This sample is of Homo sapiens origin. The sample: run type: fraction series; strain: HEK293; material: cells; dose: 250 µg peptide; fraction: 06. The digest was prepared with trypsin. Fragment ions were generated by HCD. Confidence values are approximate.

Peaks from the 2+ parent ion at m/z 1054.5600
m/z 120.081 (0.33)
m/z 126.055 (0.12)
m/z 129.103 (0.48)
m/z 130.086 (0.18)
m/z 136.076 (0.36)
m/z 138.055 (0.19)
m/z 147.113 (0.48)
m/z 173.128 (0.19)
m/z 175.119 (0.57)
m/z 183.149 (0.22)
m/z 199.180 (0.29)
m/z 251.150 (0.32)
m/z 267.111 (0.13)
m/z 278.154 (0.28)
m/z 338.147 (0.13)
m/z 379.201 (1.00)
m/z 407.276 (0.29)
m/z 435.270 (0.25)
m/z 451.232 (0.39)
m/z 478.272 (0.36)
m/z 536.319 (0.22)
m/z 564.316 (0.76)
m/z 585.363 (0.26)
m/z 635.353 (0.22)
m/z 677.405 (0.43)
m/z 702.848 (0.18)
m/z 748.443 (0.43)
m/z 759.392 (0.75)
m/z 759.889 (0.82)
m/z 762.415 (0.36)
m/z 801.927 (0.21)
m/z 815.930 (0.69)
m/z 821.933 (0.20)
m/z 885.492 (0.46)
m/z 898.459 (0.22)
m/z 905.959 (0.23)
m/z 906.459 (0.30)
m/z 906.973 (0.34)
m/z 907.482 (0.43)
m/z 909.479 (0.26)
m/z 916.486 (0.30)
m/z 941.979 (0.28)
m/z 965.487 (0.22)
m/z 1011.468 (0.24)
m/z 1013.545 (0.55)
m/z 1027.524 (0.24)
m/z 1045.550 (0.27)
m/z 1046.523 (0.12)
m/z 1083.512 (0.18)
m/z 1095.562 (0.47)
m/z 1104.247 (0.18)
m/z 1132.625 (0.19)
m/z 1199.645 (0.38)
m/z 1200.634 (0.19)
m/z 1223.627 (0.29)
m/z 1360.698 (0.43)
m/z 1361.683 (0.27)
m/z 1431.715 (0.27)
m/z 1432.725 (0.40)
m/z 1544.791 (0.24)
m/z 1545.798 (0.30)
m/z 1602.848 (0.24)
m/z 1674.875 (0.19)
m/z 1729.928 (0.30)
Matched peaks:
147.113 y1
278.154 y2
379.201 y3
478.272 y4
762.415 y7
909.479 y8
1095.562 y9
1223.627 y10
1360.698 y11
1431.715 y12
1544.791 y13
905.959 y15 2+
435.270 b4
564.316 b5
677.405 b6
748.443 b7
885.492 b8
1013.545 b9
1199.645 b10
759.392 b13 2+
815.930 b14 2+
1729.928 b15
129.103 y1-H2O
130.086 y1-NH3
906.973 b16-H2O 2+
907.482 b16-NH3 2+
199.180 a2
407.276 a4
536.319 a5
1045.550 prec-H2O 2+
267.111 internal-HE
338.147 internal-AHE
451.232 internal-IAHE
120.081 imm F
759.889 b13 2+ iso1
906.459 y15 2+ iso1
1432.725 y12 iso1
1545.798 y13 iso1
Candidate sequences:
* IIAHELAHQWFGNLVTMK [99%]
Calculated monoisotopic mass: 2107.1037 Da; Matched intensity: 71%; Protein match: Leucyl-cystinyl aminopeptidase (LNPEP, Q9UIQ6); Location: 461-478; Protein's organism: Homo sapiens; Observed mass: 2107.105 Da